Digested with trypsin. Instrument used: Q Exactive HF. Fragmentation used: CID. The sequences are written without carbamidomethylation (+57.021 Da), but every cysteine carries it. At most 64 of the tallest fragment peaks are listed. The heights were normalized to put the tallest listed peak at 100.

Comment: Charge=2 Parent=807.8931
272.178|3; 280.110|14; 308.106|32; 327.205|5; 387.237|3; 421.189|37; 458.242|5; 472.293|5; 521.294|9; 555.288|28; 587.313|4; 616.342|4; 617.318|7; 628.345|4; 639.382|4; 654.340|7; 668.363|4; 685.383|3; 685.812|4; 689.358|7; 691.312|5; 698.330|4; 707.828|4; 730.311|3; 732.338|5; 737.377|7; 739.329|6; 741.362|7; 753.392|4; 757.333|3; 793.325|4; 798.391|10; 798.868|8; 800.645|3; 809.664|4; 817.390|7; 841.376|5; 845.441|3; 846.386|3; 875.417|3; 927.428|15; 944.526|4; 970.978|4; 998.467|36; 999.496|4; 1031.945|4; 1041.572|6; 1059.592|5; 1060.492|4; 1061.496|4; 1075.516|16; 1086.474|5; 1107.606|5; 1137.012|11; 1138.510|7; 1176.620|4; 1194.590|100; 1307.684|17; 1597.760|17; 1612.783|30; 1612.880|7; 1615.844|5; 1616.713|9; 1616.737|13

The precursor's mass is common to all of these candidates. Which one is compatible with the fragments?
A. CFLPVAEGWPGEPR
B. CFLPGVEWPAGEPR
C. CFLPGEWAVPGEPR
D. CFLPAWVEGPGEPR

A; CFLPVAEGWPGEPR. How many b and y ions match? 14 for A, 6 for B, 8 for C and 9 for D.

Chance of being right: 0.99
Assigned peaks:
a2 280.110
b2 308.106
b3 421.189
y4 458.242
y5 555.288
b5 617.318
y12 2+ 654.340
y6 741.362
y7 798.391
b7 817.390
y8 927.428
y9 998.467
b9 1060.492
b9 13C 1061.496
y11 1194.590
y12 1307.684